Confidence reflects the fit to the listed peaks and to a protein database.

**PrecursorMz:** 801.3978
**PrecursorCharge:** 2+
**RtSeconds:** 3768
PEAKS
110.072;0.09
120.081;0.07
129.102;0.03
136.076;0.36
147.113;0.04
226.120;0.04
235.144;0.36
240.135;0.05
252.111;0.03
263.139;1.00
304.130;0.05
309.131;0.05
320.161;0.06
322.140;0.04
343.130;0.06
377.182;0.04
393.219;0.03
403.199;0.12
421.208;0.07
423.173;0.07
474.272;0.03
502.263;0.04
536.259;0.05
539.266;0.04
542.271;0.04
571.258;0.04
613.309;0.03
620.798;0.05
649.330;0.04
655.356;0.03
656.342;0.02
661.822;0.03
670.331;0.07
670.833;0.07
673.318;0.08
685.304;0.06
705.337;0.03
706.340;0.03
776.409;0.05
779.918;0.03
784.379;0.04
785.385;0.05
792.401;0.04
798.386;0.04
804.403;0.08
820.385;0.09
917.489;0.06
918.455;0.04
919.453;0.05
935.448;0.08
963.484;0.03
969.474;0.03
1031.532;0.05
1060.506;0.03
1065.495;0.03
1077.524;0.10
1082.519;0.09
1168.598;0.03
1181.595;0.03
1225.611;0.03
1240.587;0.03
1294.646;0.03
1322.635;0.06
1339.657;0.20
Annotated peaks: 377.182 (y3), 571.258 (y5), 685.304 (y6), 798.386 (y7), 935.448 (y8), 1082.519 (y9), 1181.595 (y10), 263.139 (b2), 320.161 (b3), 421.208 (b4), 804.403 (b7), 917.489 (b8), 1031.532 (b9), 1168.598 (b10), 1225.611 (b11), 613.309 (b11^2), 1339.657 (b12), 670.331 (b12^2), 1065.495 (y9-17), 403.199 (b4-18), 502.263 (b5-18), 649.330 (b6-18), 1322.635 (b12-17), 661.822 (b12-17^2), 235.144 (a2), 776.409 (a7), 252.111 (NH internal), 304.130 (YGT-18 internal), 309.131 (NHG internal), 322.140 (YGT internal), 423.173 (NHGN internal), 110.072 (Imm-H), 120.081 (Imm-F), 136.076 (Imm-Y), 670.833 (b12^2 isotope)
What it could be:
#1 VYGTVFHINHGNPF (0.99)
Modified residues: none
Backbone bonds with an ion: 11 of 13
Neutral mass: 1600.781 Da
Stretches of unproven order: V1-Y2, P13-F14

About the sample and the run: Sample origin: Homo sapiens. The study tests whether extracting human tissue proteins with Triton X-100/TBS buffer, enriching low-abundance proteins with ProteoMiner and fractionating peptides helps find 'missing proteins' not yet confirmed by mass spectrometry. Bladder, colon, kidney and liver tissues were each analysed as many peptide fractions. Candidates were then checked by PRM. Triton X-100/TBS protein extraction, ProteoMiner low-abundance protein enrichment, tryptic digestion, peptide fractionation; LC-MS/MS on Q Exactive HF with PRM verification. Recorded for this sample: material: liver tissue; method: LC-MS/MS, Q Exactive HF. These are HCD spectra.